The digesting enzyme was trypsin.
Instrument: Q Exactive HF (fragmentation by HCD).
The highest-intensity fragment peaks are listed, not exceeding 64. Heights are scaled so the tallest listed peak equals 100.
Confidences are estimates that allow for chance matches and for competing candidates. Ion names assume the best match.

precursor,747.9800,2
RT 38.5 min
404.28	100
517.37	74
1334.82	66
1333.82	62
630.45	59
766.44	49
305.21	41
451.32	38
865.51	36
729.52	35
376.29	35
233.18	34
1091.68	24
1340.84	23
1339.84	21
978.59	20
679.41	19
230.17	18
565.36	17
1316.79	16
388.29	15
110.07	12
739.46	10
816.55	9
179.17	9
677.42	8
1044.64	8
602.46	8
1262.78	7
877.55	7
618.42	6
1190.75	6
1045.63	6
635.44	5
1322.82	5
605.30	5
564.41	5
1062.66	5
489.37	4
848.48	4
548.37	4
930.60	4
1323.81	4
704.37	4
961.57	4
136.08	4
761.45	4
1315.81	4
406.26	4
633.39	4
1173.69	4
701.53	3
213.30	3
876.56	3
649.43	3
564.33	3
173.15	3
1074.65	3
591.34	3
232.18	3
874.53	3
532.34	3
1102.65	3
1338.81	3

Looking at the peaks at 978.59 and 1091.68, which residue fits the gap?
Measured gap 113.09 versus residue mass 113.08: a match to leucine or isoleucine (L/I).

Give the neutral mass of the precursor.
1493.945 Da [(m/z − 1.00728) × 2].

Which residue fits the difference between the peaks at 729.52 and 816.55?
A residue mass of 87.03, that of serine (S), matches the observed gap of 87.03.

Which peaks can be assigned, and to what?
y1+ at 451.32 | y2+ at 565.36 | y3+ at 679.41 | y4+ at 766.44 | y5+ at 865.51 | y6+ at 978.59 | y7+ at 1091.68 | b1+ at 404.28 | b2+ at 517.37 | b3+ at 630.45 | b4+ at 729.52 | b5+ at 816.55 | b6+ at 930.60 | b7+ at 1044.64 | y5-NH3+ at 848.48 | y6-NH3+ at 961.57 | y7-NH3+ at 1074.65 | a1+ at 376.29 | a2+ at 489.37 | a3+ at 602.46 | a4+ at 701.53 | prec-NH3++ at 739.46 | cleaved tag at 305.21

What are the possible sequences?
[TMTpro]-VLIVSNNK[TMTpro] (prob. 99%)

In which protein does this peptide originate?
Leucine-rich repeat and calponin homology domain-containing protein 4 (LRCH4, O75427), residues 140 to 147.

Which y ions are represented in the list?
y1, y2, y3, y4, y5, y6 and y7.

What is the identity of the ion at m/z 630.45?
Peak at m/z 630.45, assigned b3+: the first 3 residues (VLI), charge 1+.